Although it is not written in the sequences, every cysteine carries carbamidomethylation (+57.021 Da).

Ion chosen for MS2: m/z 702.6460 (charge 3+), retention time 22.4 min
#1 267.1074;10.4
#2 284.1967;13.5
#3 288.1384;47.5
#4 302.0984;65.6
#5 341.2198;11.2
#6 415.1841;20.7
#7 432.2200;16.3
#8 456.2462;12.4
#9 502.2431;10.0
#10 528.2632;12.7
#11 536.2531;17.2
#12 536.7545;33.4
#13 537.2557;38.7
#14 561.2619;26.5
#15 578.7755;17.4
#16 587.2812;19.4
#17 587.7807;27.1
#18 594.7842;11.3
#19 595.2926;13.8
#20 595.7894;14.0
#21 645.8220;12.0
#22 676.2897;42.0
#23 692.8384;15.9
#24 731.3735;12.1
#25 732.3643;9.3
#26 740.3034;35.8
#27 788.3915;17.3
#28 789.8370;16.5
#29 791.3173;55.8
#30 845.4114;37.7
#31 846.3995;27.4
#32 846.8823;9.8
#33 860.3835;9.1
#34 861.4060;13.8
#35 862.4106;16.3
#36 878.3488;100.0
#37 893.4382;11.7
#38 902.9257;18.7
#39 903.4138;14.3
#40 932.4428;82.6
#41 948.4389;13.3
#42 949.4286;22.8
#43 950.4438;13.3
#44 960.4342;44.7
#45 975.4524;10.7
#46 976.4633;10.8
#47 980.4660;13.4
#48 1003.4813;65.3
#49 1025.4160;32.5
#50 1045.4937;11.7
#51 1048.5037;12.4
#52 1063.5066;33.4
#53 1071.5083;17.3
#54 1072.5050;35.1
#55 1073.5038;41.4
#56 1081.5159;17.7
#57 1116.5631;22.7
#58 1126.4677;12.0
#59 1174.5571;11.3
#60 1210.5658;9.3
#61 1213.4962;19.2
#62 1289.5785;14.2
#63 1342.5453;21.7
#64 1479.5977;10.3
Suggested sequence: DADLLVHESTFSDDEQER, very strong, 99%
Monoisotopic mass: 2104.9185 Da
Precursor error: -1.1 ppm
Backbone bonds with an ion: 14 of 17
Measured neutral mass: 2104.916 Da
What each peak is: 267.1074 -> int HE; 302.0984 -> b3; 415.1841 -> b4; 432.2200 -> y3; 528.2632 -> b5; 561.2619 -> y4; 676.2897 -> y5; 740.3034 -> y12++; 789.8370 -> y13++; 791.3173 -> y6; 878.3488 -> y7; 893.4382 -> b8; 902.9257 -> y15++; 960.4342 -> y16++; 980.4660 -> b9; 1025.4160 -> y8; 1063.5066 -> b10-H2O; 1081.5159 -> b10; 1126.4677 -> y9; 1210.5658 -> b11-H2O; 1213.4962 -> y10; 1342.5453 -> y11; 1479.5977 -> y12
Probably mixed in: MGVLASGGDADALAR/2 at m/z 702.35, with 288.1384 -> b3; 731.3735 -> y7; 788.3915 -> y8; 845.4114 -> y9; 932.4428 -> y10; 1003.4813 -> y11; 1116.5631 -> y12

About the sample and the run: Sample species: Myxococcus xanthus DK 1622. Conditions of this sample: strain: DK1622 background; material: cells. The protease used was trypsin. Acquisition details: instrument Orbitrap Exploris 480, fragmentation HCD.